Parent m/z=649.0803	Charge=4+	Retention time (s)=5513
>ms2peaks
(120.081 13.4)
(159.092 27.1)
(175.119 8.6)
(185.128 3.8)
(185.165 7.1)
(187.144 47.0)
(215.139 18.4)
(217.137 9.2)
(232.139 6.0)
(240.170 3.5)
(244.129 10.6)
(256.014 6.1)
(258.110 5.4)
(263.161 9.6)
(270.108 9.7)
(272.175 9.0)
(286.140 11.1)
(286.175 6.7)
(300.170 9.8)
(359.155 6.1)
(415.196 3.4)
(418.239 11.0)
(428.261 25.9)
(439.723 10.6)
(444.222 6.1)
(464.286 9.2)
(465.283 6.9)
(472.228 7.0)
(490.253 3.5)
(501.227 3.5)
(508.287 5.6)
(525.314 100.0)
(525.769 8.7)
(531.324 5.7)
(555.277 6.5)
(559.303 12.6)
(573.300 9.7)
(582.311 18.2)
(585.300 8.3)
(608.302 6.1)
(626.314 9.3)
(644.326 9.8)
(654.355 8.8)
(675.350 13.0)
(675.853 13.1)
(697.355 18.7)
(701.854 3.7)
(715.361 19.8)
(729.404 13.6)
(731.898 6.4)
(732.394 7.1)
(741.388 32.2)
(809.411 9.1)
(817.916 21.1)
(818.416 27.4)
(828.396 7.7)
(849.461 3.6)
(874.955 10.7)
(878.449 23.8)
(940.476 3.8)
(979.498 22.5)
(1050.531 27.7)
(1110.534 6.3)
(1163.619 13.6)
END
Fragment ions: y1 +R 175.119 | y2 +G 232.139 | y4 +PV 428.261 | y5 +P 525.314 | y5++ 263.161 | y6 +E 654.355 | y7 +S 741.388 | y8 +H 878.449 | y8++ 439.723 | y9 +T 979.498 | y9++ 490.253 | y10 +A 1050.531 | y10++ 525.769 | y11 +L 1163.619 | y11++ 582.311 | y12++ +W 675.350 | y13++ +L 731.898 | y15++ +GD 817.916 | b2 +TL 215.139 | b3 +A 286.175 | b7 644.326 | b8 +A 715.361 | y5-NH3 508.287 | y15-NH3++ 809.411 | y21-NH3++ 1110.534 | b6-H2O 555.277 | b7-H2O 626.314 | b8-H2O 697.355 | b9-H2O 828.396 | a2 187.144 | internal LA 185.128 | internal TAA 244.129 | internal AAD 258.110 | internal LW-CO 272.175 | internal IGD 286.140 | internal LW 300.170 | internal AADT 359.155 | internal DLW 415.196 | imm(W) 159.092 | y12++ M+1 675.853 | y13++ M+1 732.394 | y15++ M+1 818.416
ID: TLAADTAAMIGDLWLATHSEPPVGR, probability 99%
Mods: none; Monoisotopic mass: 2592.3006 Da; Precursor error: -3.3 ppm; Share of listed intensity explained: 79%; From protein: Uncharacterized methyltransferase Rv0224c (Rv0224c, P9WJZ9); Residues: 36-60; Taxon: Mycobacterium tuberculosis

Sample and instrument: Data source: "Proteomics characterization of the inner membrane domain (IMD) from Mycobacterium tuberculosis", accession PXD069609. Taxon: Mycobacterium tuberculosis TBR27. Recorded for this sample: material: inner membrane domain fraction; medium: Middlebrook 7H9 with OADC. Digestion protease: trypsin. Acquisition instrument: Q Exactive.